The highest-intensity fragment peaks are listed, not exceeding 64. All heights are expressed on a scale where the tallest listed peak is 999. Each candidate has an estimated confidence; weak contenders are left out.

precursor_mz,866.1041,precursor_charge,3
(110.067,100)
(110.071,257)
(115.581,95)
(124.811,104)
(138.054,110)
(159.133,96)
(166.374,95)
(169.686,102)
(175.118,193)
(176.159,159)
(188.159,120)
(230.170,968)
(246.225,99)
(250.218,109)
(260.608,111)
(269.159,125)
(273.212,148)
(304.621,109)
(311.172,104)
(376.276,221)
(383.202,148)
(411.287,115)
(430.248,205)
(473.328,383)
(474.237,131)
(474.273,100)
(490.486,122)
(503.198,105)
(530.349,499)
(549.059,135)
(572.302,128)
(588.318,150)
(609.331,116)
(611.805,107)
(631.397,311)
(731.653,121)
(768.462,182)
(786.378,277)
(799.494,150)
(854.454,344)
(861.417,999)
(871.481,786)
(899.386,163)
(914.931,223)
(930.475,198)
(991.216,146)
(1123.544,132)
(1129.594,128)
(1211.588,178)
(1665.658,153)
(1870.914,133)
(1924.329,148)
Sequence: [TMT6plex]-AEGTVNEGRPESDAADHTGPK[TMT6plex] [secure]
Formula: C102[13C]8H176N30[15N]2O40
Calculated mass: 2595.2931 Da
Precursor error: -1.0 ppm
Bond coverage: 10 of 20
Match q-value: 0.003
Protein: Mitochondrial assembly of ribosomal large subunit protein 1 (MALSU1, Q96EH3)
Measured neutral mass: 2595.290 Da
Residues the ladder does not order: A1-E2, G3-T4, V5-E7, G8-R9, P10-D13, A14-D16
Assigned peaks: y1 +K[TMT6plex] = 376.28; y2 +P = 473.33; y3 +G = 530.35; y4 +T = 631.40; y5 +H = 768.46; b2 +[TMT6plex]-AE = 430.25; b4 +GT = 588.32; b7 +VNE = 930.48; b9(2+) +GR = 572.30; b13(2+) = 786.38; b16(2+) +AAD = 914.93; y9-NH3 = 1123.54; a1 = 273.21; int(RPE) = 383.20; imm(H) = 110.07; whole tag = 230.17

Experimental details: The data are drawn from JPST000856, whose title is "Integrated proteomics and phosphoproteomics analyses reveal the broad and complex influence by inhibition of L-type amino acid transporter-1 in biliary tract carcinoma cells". The biological material was derived from Homo sapiens. Recorded for this sample: strain: KKU-100; material: biliary tract cancer cells; extract: whole proteome. Protein cleavage by trypsin. The instrument in this experiment was Q Exactive.